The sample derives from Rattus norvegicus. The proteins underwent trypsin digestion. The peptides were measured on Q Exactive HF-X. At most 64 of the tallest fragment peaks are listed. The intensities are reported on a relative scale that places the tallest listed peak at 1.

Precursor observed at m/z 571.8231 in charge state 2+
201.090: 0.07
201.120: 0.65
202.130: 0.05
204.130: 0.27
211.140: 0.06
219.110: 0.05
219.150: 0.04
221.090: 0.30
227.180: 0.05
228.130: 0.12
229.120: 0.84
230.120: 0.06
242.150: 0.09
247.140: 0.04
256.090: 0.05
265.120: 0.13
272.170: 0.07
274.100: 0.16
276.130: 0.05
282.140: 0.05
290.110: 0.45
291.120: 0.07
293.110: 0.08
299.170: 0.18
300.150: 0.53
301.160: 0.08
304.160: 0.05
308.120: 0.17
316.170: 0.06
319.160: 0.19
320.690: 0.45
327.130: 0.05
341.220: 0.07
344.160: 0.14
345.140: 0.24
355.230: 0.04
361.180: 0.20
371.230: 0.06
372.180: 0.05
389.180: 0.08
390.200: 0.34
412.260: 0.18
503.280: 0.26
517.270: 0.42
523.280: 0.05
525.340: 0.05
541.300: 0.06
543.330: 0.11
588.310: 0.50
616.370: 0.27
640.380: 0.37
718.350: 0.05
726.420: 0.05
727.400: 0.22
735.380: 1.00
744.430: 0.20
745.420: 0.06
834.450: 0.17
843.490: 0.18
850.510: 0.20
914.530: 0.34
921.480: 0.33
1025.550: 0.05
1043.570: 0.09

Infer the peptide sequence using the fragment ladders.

The 2+ precursor ion, m/z 571.8231, has neutral mass 1141.632 Da.

y series, C-terminal end first, starting from the mass of water plus a proton (19.018):
y? 319.160: +300.142 = a gap (could be H + Y, or N + W, in either order)
y? 390.200: +71.040 = A
y? 503.280: +113.080 = L/I
y? 616.370: +113.090 = L/I
y? 744.430: +128.060 = Q
y? 843.490: +99.060 = V
y? 914.530: +71.040 = A
y? 1043.570: +129.040 = E
Beyond the last y ion, up to the whole peptide (MH+): 99.07 = V

Reading the b ions from the N-terminus, with a proton (1.007) as the start:
b2 229.120: +228.113 = a gap (could be D + L/I, or E + V, or M + P, in either order)
b3 300.150: +71.030 = A

These steps get as far as VEAVQLLA<300.142>, leaving the gaps open. L stands for leucine or isoleucine, which have the same mass.

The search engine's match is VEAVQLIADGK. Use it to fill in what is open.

- DGK: calculated 300.143, observed 300.142
Peptide mass: 1141.634 Da (calculated).

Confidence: very high
Labelled peaks:
- 229.120: b2
- 201.120: a2
- 300.150: b3
- 914.530: y9
- 390.200: y4
- 616.370: y6
- 503.280: y5
- 727.400: y7-NH3
- 744.430: y7
- 319.160: y3
- 843.490: y8
- 299.170: internal AVQ
- 1043.570: y10
- 341.220: internal VQL
- 726.420: y7-H2O
- 282.140: b3-H2O
- 1025.550: y10-H2O